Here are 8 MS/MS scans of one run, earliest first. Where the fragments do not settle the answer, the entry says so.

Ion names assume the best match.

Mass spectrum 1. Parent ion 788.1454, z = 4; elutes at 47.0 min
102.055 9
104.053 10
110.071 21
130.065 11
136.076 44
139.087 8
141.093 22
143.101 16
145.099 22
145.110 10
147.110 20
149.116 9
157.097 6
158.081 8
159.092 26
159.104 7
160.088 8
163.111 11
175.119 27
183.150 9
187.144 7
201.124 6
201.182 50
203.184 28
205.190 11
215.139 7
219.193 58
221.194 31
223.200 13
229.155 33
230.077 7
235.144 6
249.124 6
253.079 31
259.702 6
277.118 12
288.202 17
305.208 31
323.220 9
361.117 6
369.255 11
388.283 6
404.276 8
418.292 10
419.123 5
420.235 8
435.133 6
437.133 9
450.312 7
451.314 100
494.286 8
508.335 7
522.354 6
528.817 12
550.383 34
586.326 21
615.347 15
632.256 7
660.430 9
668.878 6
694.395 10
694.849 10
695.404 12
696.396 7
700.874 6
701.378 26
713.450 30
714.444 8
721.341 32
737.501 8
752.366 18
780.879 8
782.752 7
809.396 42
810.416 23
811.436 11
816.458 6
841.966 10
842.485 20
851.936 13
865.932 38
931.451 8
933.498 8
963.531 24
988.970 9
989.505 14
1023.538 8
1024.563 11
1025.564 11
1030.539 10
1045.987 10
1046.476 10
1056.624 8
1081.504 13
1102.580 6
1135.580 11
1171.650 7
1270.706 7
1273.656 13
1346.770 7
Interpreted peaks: 451.314: y1 | 136.076: immonium Y | 550.383: y2 | 305.208: intact tag | 713.450: y3 | 586.326: b5^2 | 842.485: y4 | 528.817: b4^2 | 369.255: b1^2 | 694.849: b7^2 | 104.053: immonium M | 102.055: immonium E | 1056.624: b4 | 737.501: b1 | 1171.650: b5 | 361.117: int MDN
Rank 1: (+304.21)-K(+304.21)FGN(+0.98)N(+0.98)GC(+57.02)NGGLMDNAFEYVK(+304.21)
ID confidence: favoured

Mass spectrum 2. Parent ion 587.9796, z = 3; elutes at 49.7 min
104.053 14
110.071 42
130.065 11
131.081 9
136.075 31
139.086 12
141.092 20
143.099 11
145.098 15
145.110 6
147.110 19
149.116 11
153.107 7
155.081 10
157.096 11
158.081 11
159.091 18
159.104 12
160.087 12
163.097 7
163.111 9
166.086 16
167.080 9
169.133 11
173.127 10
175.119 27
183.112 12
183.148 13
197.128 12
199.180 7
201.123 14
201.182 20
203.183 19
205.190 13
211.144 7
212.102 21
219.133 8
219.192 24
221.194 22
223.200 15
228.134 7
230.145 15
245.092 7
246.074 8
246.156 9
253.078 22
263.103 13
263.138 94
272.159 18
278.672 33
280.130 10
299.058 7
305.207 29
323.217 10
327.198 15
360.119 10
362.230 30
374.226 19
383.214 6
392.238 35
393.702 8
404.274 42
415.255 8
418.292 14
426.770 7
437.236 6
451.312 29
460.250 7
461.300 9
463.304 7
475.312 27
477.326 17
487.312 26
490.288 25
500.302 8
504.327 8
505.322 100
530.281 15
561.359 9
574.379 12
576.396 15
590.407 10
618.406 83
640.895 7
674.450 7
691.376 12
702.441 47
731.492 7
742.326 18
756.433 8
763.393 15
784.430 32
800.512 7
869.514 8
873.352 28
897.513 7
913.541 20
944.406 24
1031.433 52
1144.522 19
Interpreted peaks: 505.322: b2 | 618.406: b3 | 1031.433: y9 | 110.071: immonium H | 392.238: b1 | 873.352: y7 | 175.119: y1 | 487.312: b2-H2O | 944.406: y8 | 1144.522: y10 | 272.159: int ISA | 742.326: y6 | 477.326: a2 | 530.281: y4 | 104.053: immonium M | 590.407: a3 | 360.119: int D(-18.01)DF | 246.156: y2 | 800.512: b5-H2O | 731.492: b4 | 383.214: y3
Rank 1: (+304.21)-SLIISAMD(-18.01)DFHAR
ID confidence: uncertain
Other contenders: (+304.21)-SLIISAMDD(-18.01)FHAR, uncertain
Same sequence; the site is what is uncertain.

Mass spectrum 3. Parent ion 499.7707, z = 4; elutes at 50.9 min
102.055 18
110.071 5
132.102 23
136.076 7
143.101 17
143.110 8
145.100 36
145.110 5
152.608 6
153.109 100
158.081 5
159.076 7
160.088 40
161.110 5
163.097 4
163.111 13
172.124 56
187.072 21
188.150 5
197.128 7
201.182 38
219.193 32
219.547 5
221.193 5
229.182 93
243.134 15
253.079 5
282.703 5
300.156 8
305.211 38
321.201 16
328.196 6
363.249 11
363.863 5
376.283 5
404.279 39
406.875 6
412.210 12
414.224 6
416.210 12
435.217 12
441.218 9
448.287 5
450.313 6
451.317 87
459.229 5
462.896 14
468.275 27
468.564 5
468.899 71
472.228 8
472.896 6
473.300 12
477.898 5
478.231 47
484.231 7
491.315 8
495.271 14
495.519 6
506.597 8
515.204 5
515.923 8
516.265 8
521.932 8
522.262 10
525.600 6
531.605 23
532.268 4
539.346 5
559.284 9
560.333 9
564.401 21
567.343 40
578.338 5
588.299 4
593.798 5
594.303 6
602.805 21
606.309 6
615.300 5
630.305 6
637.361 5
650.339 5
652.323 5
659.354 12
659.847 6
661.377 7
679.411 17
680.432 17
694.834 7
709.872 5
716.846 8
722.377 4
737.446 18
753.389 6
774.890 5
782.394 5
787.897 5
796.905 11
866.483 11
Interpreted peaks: 451.317: y1 | 404.279: b1 | 305.211: intact tag | 602.805: y8^2 | 564.401: y2 | 102.055: immonium E | 495.271: p-H2O^4 | 473.300: b2-H2O | 659.354: y9^2 | 796.905: y12^2 | 559.284: y7^2 | 560.333: b3-H2O | 300.156: int GEL | 491.315: b2 | 661.377: b4-H2O | 753.389: y11^2 | 495.519: p-NH3^4 | 594.303: y8-NH3^2 | 650.339: y9-H2O^2 | 787.897: y12-H2O^2 | 578.338: b3 | 709.872: y10^2 | 459.229: y5^2 | 376.283: a1 | 282.703: y2^2 | 593.798: y8-H2O^2
Rank 1: (+304.21)-VSSTLSSLEGELK(+304.21) and a calcium ion in place of two protons (+37.947 Da), position not fixed by the fragments
ID confidence: probable

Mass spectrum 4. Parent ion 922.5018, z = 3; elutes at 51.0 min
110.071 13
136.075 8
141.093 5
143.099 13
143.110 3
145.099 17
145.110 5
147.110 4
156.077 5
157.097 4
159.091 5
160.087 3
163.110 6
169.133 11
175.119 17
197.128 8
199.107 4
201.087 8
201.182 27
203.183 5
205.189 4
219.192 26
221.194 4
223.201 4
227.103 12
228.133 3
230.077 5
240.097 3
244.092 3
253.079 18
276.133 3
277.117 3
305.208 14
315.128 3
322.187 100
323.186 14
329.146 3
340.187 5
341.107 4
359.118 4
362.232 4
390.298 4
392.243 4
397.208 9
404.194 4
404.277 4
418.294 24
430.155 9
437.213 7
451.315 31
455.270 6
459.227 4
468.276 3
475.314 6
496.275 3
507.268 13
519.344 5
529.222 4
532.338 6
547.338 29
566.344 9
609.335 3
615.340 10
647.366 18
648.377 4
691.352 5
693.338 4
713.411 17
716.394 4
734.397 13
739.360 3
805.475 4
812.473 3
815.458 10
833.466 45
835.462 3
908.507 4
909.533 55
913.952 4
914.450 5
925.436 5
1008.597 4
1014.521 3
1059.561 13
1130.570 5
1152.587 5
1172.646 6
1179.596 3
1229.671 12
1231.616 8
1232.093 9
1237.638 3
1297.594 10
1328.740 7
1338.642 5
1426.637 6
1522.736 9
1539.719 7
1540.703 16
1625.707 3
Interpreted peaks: 909.533: y5 | 833.466: b6 | 451.315: y1 | 647.366: b4 | 713.411: y3 | 734.397: b5 | 1059.561: b8 | 1229.671: b10 | 815.458: b6-H2O | 430.155: int AEND | 397.208: int PELG | 566.344: y2 | 1328.740: b11 | 455.270: y5^2 | 475.314: b2 | 532.338: b3 | 1172.646: b9 | 340.187: int PEL | 805.475: a6 | 362.232: b1 | 359.118: int END | 341.107: int END-H2O | 1008.597: y6 | 228.133: int GVA | 812.473: y4 | 496.275: int PELGV | 329.146: int NDV | 315.128: int AEN
Rank 1: (+304.21)-GLGN(+0.98)SVPELGVAENDVPVFDK(+304.21)
ID confidence: secure

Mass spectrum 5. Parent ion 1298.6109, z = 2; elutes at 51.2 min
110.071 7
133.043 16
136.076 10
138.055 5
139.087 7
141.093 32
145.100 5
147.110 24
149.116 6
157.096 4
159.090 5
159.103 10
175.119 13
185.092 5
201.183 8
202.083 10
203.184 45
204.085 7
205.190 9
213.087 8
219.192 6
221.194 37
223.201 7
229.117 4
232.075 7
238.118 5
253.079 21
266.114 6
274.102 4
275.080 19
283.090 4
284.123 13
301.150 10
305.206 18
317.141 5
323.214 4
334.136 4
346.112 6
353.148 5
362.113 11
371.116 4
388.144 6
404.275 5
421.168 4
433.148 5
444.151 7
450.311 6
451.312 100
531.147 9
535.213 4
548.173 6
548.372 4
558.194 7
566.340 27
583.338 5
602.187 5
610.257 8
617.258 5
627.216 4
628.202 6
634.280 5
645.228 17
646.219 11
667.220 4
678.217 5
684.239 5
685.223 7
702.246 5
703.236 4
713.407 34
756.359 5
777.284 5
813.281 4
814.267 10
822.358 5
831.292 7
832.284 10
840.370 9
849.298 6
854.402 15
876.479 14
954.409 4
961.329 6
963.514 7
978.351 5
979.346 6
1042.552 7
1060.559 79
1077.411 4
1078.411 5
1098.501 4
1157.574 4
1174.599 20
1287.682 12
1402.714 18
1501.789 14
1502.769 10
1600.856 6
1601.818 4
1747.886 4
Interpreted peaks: 451.312: y1 | 1060.559: y6 | 713.407: y3 | 566.340: y2 | 1174.599: y7 | 275.080: int C(+57.02)N | 1402.714: y9 | 645.228: b6-H2O | 133.043: immonium C(cam) | 876.479: y4 | 1501.789: y10 | 284.123: b3-H2O | 1287.682: y8 | 646.219: b6-NH3 | 362.113: int C(+57.02)NS | 136.076: immonium Y | 202.083: int NS | 832.284: b8-NH3 | 213.087: b2-H2O | 831.292: b8-H2O | 232.075: int AC(+57.02) | 1042.552: y6-H2O | 444.151: b4-H2O | 963.514: y5 | 558.194: b5-H2O | 979.346: b9-NH3 | 849.298: b8 | 388.144: int NSGE | 1600.856: y11 | 978.351: b9-H2O | 185.092: int PS | 433.148: int AC(+57.02)NS | 1078.411: b10-NH3 | 702.246: b7-H2O | 1157.574: y7-NH3 | 703.236: b7-NH3 | 421.168: int SGEF | 334.136: int GEF | 1077.411: b10-H2O | 229.117: int DL | 157.096: int PS-CO | 274.102: int SGE | 1747.886: y12
Rank 1: ETAC(+57.02)NSGEFVVDLNPSYFDK(+304.21)
ID confidence: secure

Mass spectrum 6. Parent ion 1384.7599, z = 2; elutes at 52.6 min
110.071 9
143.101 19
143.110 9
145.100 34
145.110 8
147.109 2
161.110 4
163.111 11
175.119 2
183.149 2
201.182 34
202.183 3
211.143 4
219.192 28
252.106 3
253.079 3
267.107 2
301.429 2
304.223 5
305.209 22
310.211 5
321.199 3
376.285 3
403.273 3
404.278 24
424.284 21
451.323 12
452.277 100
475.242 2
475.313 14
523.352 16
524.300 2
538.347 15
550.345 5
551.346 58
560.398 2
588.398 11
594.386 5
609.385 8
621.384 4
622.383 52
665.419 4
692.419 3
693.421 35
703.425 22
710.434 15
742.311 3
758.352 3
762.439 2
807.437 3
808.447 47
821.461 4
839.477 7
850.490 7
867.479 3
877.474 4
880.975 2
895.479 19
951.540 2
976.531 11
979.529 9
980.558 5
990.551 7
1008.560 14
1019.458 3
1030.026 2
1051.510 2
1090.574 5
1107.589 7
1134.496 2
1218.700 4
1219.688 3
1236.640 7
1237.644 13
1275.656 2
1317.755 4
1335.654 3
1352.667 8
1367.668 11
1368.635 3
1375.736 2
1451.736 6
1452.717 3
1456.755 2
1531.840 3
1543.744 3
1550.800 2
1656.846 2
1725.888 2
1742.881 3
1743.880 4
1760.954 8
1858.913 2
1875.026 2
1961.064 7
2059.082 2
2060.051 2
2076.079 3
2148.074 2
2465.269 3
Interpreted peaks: 452.277: b1 | 551.346: b2 | 622.383: b3 | 808.447: b5 | 693.421: b4 | 305.209: intact tag | 424.284: a1 | 895.479: b6 | 523.352: a2 | 538.347: y2 | 710.434: y4 | 1008.560: b7 | 1237.644: y8 | 976.531: y6 | 110.071: immonium H | 609.385: y3 | 1760.954: y13 | 1352.667: y9 | 839.477: y5 | 990.551: b7-H2O | 1961.064: y15 | 1451.736: y10 | 310.211: int PLV | 1090.574: y7 | 594.386: a3 | 877.474: b6-H2O | 1317.755: b10 | 1218.700: b9 | 211.143: int LP | 821.461: y5-H2O | 2076.079: y16 | 692.419: y4-H2O | 867.479: a6 | 1335.654: y9-NH3 | 252.106: int NH | 1550.800: y11 | 267.107: int HE | 880.975: y13^2 | 183.149: int LP-CO | 2059.082: b16 | 1375.736: p-H2O^2
Rank 1: (+304.21)-FVAAN(+0.98)SLPLVVDFNHETASK(+304.21)
ID confidence: secure

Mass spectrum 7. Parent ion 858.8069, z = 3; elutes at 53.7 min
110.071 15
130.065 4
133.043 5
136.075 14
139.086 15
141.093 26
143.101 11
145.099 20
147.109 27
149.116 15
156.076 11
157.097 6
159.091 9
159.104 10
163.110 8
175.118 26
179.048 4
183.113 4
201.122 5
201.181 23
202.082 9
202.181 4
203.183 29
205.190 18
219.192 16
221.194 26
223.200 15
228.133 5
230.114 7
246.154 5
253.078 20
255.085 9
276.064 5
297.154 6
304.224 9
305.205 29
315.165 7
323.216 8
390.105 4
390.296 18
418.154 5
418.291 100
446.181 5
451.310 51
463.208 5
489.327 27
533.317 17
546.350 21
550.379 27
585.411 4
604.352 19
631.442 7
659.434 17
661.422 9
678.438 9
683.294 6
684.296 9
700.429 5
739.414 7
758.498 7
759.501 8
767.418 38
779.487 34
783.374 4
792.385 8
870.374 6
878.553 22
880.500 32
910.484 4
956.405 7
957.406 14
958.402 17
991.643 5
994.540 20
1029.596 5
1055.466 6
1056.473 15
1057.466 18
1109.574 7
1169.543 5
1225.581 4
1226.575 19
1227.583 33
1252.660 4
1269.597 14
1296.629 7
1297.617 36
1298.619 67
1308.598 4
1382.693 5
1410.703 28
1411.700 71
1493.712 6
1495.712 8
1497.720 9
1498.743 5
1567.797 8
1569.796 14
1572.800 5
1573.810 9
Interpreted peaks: 418.291: b1 | 451.310: y1 | 767.418: b4 | 779.487: y4 | 880.500: b5 | 550.379: y2 | 878.553: y5 | 994.540: b6 | 604.352: b3 | 390.296: a1 | 533.317: b2 | 1269.597: b8 | 136.075: immonium Y | 661.422: y3-NH3 | 678.438: y3 | 315.165: int LNS | 1109.574: b7 | 297.154: int LNS-H2O | 991.643: y6 | 1382.693: b9 | 133.043: immonium C(cam) | 390.105: int NN(+0.98)C(+57.02)
Rank 1: (+304.21)-LDAYINN(+0.98)C(+57.02)LNSLVTQVK(+304.21)
ID confidence: secure

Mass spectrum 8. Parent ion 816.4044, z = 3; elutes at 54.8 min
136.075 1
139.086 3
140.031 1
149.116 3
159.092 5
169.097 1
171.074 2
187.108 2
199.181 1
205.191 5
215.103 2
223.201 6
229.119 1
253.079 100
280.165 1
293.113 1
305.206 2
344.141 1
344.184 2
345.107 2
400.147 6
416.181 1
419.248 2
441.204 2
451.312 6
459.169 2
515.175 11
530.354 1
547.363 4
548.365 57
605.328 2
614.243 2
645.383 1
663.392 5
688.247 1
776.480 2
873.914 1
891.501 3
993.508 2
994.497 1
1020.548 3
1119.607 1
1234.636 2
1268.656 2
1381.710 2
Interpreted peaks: none made
Rank 1: no confident match

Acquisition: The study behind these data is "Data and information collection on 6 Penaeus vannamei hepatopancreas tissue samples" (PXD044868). The sample was sourced from Penaeus vannamei. Sample conditions: material: hepatopancreas; treatment: white spot syndrome virus infection; time: 12 h post infection. Proteolysis: trypsin. Instrument | Q Exactive HF.